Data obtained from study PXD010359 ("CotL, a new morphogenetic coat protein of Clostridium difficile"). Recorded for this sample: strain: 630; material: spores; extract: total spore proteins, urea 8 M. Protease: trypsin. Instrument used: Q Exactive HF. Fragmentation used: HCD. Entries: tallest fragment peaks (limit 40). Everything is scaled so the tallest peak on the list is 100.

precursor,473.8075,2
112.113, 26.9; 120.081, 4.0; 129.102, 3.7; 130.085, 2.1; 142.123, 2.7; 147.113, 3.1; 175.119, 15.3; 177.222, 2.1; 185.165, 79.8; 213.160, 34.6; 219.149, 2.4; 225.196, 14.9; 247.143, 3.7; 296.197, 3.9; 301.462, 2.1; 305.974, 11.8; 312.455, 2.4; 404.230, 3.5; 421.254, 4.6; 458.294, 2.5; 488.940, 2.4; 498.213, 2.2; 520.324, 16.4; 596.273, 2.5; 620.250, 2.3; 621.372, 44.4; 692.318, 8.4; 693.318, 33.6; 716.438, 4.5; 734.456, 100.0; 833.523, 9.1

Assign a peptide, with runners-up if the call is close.
LVLTVFVR (0.99)

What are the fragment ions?
120.08 (imm F), 175.12 (y1), 185.17 (a2), 213.16 (b2), 219.15 (internal VF-CO), 247.14 (internal VF), 404.23 (y3-NH3), 421.25 (y3), 520.32 (y4), 621.37 (y5), 716.44 (y6-H2O), 734.46 (y6), 833.52 (y7)

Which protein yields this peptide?
Single-stranded DNA-binding protein (ssb, Q17ZY1), residues 88 to 95.

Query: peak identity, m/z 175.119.
mz=175.119; ion=y1; description=the last residue (R), charge 1+